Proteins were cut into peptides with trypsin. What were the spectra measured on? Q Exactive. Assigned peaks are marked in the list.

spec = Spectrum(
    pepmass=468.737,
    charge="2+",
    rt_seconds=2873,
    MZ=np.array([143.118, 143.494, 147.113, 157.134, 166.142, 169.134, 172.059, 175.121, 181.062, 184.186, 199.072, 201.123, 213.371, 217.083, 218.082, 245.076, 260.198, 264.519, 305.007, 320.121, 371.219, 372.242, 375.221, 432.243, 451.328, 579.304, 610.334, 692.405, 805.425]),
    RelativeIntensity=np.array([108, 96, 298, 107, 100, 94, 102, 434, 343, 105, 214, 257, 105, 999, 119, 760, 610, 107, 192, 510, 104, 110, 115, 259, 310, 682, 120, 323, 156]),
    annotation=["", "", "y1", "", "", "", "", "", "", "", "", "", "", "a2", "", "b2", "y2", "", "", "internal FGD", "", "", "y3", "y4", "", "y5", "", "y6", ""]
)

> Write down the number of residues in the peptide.
Residue count: 8.

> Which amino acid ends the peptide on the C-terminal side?
Lysine, i.e. K.

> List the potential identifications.
DEIFGDLK - very strong